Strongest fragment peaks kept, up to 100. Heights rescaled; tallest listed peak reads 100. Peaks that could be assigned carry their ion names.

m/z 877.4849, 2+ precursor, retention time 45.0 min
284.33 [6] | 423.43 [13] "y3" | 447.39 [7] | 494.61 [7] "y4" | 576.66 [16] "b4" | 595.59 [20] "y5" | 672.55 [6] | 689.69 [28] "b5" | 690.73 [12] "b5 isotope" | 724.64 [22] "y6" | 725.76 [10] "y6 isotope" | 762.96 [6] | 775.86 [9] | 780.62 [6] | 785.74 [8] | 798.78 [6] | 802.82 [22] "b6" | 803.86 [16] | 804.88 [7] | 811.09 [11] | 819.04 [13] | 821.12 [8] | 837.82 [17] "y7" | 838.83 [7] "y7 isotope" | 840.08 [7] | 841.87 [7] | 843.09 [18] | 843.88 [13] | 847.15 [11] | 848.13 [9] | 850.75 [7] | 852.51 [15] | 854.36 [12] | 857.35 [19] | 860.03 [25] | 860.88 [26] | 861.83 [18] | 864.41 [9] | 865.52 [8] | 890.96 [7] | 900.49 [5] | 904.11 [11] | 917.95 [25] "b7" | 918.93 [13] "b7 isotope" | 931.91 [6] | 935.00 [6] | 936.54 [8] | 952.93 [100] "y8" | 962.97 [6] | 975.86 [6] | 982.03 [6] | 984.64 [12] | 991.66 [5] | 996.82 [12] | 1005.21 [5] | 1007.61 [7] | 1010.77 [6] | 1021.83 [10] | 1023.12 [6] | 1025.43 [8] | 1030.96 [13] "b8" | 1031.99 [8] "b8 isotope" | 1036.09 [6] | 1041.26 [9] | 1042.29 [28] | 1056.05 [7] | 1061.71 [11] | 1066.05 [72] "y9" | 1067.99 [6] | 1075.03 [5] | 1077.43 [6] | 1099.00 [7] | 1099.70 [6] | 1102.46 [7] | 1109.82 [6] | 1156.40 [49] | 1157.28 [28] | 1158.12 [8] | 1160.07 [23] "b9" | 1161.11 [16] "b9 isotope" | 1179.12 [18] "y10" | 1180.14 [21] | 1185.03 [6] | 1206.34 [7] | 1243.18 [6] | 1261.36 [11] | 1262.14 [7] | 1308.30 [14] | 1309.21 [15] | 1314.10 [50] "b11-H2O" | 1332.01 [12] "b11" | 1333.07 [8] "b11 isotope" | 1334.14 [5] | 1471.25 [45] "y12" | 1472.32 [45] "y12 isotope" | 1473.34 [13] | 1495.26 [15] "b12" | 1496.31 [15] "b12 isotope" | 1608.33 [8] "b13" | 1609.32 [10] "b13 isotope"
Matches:
- (cam)-LLYELIDLETAYLK (0.65)
Measured neutral mass: 1752.955 Da

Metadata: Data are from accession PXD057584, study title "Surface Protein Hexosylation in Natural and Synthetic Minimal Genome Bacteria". Organisms in this study: Mycoplasmoides genitalium G37 and Mycoplasma mycoides subsp. capri str. GM12. Sample conditions: strain: JCVI-Syn3A; material: membrane-enriched cell fraction; genotype: synthetic minimal genome; medium: SP4 medium with 3 mg/mL maltose; time: stationary phase; extract: trypsin/Lys-C digest, C18 cleanup. The proteins had been digested by trypsin. The spectra were recorded on LTQ Orbitrap Velos Pro. Fragment m/z values are accurate only to about 0.5.